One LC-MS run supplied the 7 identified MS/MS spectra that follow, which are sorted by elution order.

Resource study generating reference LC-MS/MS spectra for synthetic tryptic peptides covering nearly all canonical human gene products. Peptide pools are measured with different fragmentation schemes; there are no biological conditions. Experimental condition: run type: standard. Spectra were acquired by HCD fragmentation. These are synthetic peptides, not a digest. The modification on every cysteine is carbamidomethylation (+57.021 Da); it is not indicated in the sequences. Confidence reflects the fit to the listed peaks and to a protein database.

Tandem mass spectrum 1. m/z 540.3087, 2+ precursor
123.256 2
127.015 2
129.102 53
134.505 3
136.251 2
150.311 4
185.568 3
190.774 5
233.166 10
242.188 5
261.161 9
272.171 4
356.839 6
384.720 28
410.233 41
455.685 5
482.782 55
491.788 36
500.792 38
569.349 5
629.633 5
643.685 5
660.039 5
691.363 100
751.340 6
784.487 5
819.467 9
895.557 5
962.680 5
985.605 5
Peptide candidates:
* FLKPQGHPR: 90%
Mods: none | Formula: C50H78N16O11 | Share of listed intensity explained: 37%
Explained peaks:
- 272.171: y2 +PR
- 691.363: y6
- 819.467: y7 +K
- 410.233: y7++
- 261.161: b2 +FL
- 233.166: a2

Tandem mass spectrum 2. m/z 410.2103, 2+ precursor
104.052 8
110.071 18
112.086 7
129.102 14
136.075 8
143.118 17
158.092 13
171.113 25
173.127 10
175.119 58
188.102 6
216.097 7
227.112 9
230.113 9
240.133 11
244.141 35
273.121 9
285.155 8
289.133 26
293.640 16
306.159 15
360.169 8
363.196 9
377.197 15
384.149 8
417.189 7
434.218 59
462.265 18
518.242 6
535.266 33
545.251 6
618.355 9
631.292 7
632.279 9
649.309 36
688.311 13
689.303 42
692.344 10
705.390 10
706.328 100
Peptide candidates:
* LGNTGAMR: 99%
Mods: none | Formula: C32H58N12O11S | Share of listed intensity explained: 72%
Explained peaks:
- 175.119: y1 +R
- 306.159: y2 +M
- 377.197: y3 +A
- 434.218: y4 +G
- 535.266: y5 +T
- 649.309: y6 +N
- 706.328: y7 +G
- 171.113: b2 +LG
- 285.155: b3 +N
- 158.092: y1-NH3
- 289.133: y2-NH3
- 360.169: y3-NH3
- 417.189: y4-NH3
- 518.242: y5-NH3
- 631.292: y6-H2O
- 632.279: y6-NH3
- 689.303: y7-NH3
- 143.118: a2
- 188.102: int. NT-CO
- 216.097: int. NT
- 230.113: int. TGA
- 273.121: int. GNT
- 104.052: imm(M)
- 112.086: imm(R-NH3)

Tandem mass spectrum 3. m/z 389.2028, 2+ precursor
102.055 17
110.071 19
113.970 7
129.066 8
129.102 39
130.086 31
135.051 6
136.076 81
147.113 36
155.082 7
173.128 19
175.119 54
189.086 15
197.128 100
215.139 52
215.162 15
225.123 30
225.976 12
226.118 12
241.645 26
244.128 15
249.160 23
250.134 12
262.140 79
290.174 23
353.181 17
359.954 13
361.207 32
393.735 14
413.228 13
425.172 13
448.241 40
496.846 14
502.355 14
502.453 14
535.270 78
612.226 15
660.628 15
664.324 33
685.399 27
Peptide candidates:
* ELSSVDK: 99%
Mods: none | Formula: C32H56N8O14 | Share of listed intensity explained: 41%
Explained peaks:
- 147.113: y1 +K
- 262.140: y2 +D
- 361.207: y3 +V
- 448.241: y4 +S
- 535.270: y5 +S
- 129.102: y1-H2O
- 130.086: y1-NH3
- 244.128: y2-H2O
- 225.123: b2-H2O
- 102.055: a1
- 215.139: a2

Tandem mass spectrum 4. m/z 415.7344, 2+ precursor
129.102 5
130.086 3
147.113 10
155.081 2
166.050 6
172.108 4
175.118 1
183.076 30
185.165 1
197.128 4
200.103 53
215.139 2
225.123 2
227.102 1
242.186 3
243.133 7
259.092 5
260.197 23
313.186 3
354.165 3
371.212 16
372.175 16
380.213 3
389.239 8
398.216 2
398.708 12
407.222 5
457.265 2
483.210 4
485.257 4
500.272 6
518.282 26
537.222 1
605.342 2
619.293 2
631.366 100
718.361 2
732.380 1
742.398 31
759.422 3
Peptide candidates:
* AQIEELK: 99%
Mods: none | Formula: C36H63N9O13 | Share of listed intensity explained: 89%
Explained peaks:
- 147.113: y1 +K
- 260.197: y2 +L
- 389.239: y3 +E
- 518.282: y4 +E
- 631.366: y5 +I
- 759.422: y6 +Q
- 380.213: y6++
- 200.103: b2 +AQ
- 313.186: b3 +I
- 129.102: y1-H2O
- 130.086: y1-NH3
- 242.186: y2-H2O
- 500.272: y4-H2O
- 742.398: y6-NH3
- 371.212: y6-H2O++
- 183.076: b2-NH3
- 172.108: a2
- 407.222: prec-NH3++
- 215.139: int. IE-CO
- 225.123: int. IE-H2O
- 243.133: int. IE
- 259.092: int. EE
- 354.165: int. IEE-H2O
- 372.175: int. IEE
- 485.257: int. IEEL

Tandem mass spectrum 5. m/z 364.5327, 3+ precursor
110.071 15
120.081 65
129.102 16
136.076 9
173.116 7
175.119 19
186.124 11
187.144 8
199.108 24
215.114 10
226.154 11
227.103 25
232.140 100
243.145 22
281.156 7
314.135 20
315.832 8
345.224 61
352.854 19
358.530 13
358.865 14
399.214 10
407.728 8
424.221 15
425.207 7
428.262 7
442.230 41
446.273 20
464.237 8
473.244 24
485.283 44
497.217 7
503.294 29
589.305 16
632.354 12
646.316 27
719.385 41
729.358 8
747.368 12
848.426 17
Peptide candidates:
* KPESFGTIGR: 99%
Mods: none | Formula: C48H78N14O15 | Share of listed intensity explained: 83%
Explained peaks:
- 175.119: y1 +R
- 232.140: y2 +G
- 345.224: y3 +I
- 173.116: y3++
- 446.273: y4 +T
- 503.294: y5 +G
- 226.154: b2 +KP
- 442.230: b4 +ES
- 646.316: b6 +FG
- 747.368: b7 +T
- 215.114: y2-NH3
- 428.262: y4-H2O
- 485.283: y5-H2O
- 243.145: y5-H2O++
- 632.354: y6-H2O
- 719.385: y7-H2O
- 848.426: y8-H2O
- 473.244: y9-H2O++
- 424.221: b4-H2O
- 425.207: b4-NH3
- 729.358: b7-H2O
- 358.530: prec-H2O+++
- 199.108: int. PE-CO
- 227.103: int. PE
- 314.135: int. PES
- 120.081: imm(F)
- 358.865: prec-H2O+++ isotope

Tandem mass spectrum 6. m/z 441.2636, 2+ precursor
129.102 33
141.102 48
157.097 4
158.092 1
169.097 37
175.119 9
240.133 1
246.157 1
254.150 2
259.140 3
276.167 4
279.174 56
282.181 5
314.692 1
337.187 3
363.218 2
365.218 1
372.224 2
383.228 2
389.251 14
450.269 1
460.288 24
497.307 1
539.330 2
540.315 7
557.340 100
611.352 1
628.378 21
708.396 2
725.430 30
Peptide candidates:
* GVPAPAITR: 99%
Mods: none | Formula: C39H68N12O11 | Share of listed intensity explained: 99%
Explained peaks:
- 175.119: y1 +R
- 276.167: y2 +T
- 389.251: y3 +I
- 460.288: y4 +A
- 557.340: y5 +P
- 279.174: y5++
- 628.378: y6 +A
- 314.692: y6++
- 725.430: y7 +P
- 363.218: y7++
- 157.097: b2 +GV
- 254.150: b3 +P
- 158.092: y1-NH3
- 259.140: y2-NH3
- 372.224: y3-NH3
- 539.330: y5-H2O
- 540.315: y5-NH3
- 611.352: y6-NH3
- 129.102: a2
- 141.102: int. PA-CO
- 169.097: int. PA
- 240.133: int. APA
- 282.181: int. PAI
- 337.187: int. PAPA
- 365.218: int. VPAP
- 383.228: int. PAIT
- 450.269: int. PAPAI

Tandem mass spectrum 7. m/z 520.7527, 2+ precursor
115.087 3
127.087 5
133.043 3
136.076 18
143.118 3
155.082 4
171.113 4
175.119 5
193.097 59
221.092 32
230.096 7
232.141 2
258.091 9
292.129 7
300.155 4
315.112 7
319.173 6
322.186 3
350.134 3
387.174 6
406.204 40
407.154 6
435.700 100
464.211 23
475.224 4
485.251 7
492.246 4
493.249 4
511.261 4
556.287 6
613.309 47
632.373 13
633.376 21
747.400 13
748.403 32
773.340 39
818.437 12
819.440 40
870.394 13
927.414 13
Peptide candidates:
* LGPCGAYFR: 99%
Mods: only the fixed ones | Formula: C47H69N13O12S | Share of listed intensity explained: 51%
Explained peaks:
- 175.119: y1 +R
- 322.186: y2 +F
- 485.251: y3 +Y
- 556.287: y4 +A
- 613.309: y5 +G
- 773.340: y6 +C
- 387.174: y6++
- 870.394: y7 +P
- 435.700: y7++
- 927.414: y8 +G
- 464.211: y8++
- 171.113: b2 +LG
- 143.118: a2
- 127.087: int. GP-CO
- 155.082: int. GP
- 230.096: int. PC-CO
- 258.091: int. PC
- 315.112: int. GPC
- 133.043: imm(C(cam))
- 136.076: imm(Y)
Probably co-isolated: GYADLISSGR (2+), giving b2 221.092, y2 232.141, b3 292.129, y3 319.173, y4 406.204, b4 407.154, y6 632.373, y7 747.400, y8 818.437